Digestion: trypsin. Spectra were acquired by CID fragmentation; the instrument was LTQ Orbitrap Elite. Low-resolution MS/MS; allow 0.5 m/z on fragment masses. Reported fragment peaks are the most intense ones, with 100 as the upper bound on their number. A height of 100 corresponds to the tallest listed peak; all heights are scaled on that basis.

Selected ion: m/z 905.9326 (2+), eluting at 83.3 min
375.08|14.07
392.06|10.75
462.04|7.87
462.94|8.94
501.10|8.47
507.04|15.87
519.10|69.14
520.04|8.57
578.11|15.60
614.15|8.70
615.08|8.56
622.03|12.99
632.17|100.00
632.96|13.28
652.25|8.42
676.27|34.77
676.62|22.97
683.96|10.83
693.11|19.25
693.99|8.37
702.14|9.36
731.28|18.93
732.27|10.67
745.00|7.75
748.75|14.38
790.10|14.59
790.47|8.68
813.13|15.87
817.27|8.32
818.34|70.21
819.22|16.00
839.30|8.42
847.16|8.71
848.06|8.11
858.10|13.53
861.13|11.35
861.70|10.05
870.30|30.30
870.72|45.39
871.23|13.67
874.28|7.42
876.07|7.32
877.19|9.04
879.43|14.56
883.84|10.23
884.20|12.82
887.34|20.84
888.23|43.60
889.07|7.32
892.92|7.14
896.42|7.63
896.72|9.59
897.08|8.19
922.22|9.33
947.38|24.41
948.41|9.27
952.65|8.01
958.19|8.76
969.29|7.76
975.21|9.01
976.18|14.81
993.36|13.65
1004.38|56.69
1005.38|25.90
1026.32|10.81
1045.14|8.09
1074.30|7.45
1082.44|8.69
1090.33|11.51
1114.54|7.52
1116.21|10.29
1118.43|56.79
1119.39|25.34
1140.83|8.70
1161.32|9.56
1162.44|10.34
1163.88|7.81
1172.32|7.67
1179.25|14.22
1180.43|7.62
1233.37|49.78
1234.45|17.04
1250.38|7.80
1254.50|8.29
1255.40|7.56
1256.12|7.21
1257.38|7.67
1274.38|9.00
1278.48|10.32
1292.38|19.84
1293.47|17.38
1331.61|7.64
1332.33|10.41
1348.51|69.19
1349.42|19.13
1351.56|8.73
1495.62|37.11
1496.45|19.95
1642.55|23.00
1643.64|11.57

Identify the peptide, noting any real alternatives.
APFFDDNGESVLGSSLR
Estimated confidence: 0.99
Also possible: none in contention

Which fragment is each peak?
y3: 375.08
y4: 462.04
y5: 519.10
y6: 632.17
y7: 731.28
y8: 818.34
y9: 947.38
y10: 1004.38
y11: 1118.43
y12: 1233.37
y13: 1348.51
y14: 1495.62
y15: 1642.55
y16²⁺: 870.72
b4: 462.94
b5: 578.11
b6: 693.11
b9: 993.36
b11: 1179.25
b12: 1292.38
y5-H2O: 501.10
y6-H2O: 614.15
b7-NH3: 790.10
b8-NH3: 847.16
b9-H2O: 975.21
b9-NH3: 976.18
b11-H2O: 1161.32
b12-H2O: 1274.38
b13-NH3: 1332.33
prec-H2O²⁺: 896.72
y5 13C: 520.04
b6 13C: 693.99
y7 13C: 732.27
y8 13C: 819.22
y9 13C: 948.41
y10 13C: 1005.38
y11 13C: 1119.39
b11 13C: 1180.43
y12 13C: 1234.45
b12 13C: 1293.47
y14 13C: 1496.45
y15 13C: 1643.64

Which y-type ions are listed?
y3, y4, y5, y6, y7, y8, y9, y10, y11, y12, y13, y14, y15 and y16.

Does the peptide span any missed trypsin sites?
Count: 0.